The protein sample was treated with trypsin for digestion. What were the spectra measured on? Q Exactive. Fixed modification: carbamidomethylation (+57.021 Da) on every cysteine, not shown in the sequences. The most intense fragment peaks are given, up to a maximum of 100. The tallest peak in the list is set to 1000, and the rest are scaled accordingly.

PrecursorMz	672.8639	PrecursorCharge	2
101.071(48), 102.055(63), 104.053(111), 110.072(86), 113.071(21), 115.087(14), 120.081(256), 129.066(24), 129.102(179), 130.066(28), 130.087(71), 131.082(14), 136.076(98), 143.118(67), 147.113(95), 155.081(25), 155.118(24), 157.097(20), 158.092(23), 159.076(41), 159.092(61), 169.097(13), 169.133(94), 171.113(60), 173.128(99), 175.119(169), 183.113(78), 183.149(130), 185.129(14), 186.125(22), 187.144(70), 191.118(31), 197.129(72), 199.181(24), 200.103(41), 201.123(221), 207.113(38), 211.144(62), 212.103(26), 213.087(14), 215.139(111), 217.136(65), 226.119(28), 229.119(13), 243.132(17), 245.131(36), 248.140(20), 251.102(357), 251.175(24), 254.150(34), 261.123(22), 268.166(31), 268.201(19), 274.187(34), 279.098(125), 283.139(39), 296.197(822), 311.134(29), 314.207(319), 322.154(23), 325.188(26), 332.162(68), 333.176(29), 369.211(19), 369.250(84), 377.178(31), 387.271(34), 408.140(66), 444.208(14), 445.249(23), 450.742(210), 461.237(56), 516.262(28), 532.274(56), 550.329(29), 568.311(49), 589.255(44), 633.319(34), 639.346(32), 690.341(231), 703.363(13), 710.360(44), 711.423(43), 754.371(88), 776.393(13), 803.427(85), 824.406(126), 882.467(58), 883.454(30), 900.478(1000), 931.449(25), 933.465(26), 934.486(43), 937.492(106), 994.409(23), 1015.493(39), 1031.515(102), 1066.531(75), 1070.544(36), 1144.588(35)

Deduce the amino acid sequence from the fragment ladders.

Since the precursor at m/z 672.8639 has charge 2+, its neutral mass is 1343.713 Da.

The y series is read from the C-terminus and starts from water plus a proton (19.018):
y1 147.113: +128.095 = K
y(n) 333.176: +186.063 = a gap that could be W, or A + D, or E + G
y(n) 461.237: +128.061 = Q
y(n) 532.274: +71.037 = A
y(n) 633.319: +101.045 = T
y(n) 690.341: +57.022 = G
y(n) 803.427: +113.086 = L/I
y(n) 900.478: +97.051 = P
y(n) 1031.515: +131.037 = M
Spacing between the final y ion and MH+: 313.21 = a gap that this step does not resolve

b ions: N-terminus first, starting mass one proton (1.007):
b2 201.123: +200.116 = a gap that could be L/I + S, or T + V
b3 314.207: +113.084 = L/I
b4 445.249: +131.042 = M

These singly charged ions give only part of the sequence: <gap 200.116>LMPLGTAQ<gap 186.063>K. Read L as L or I.

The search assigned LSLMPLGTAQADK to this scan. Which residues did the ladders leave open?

Gap 200.116 -> LS (200.116)
Gap 186.063 -> AD (186.064)
Whole peptide: calculated 1343.712 Da, measured 1343.713.

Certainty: almost certain
Labelled peaks:
900.478	y9
296.197	b3-H2O
314.207	b3
690.341	y7
201.123	b2
450.742	y9(2+)
129.102	y1-H2O
183.149	int PL-CO
104.053	imm. M
1031.515	y10
173.128	a2
147.113	y1
803.427	y8
183.113	b2-H2O
130.087	y1-NH3
332.162	int SLM
143.118	int LG-CO
217.136	int LM-CO
211.144	int PL
171.113	int LG
882.467	y9-H2O
461.237	y4
532.274	y5
568.311	int PLGTAQ
101.071	imm. Q
159.076	int GT
200.103	int AQ
245.131	int LM
633.319	y6
268.166	int PLG
883.454	y9-NH3
333.176	y3
516.262	y10(2+)
445.249	b4
369.211	int PLGT
444.208	y4-NH3
131.082	int GT-CO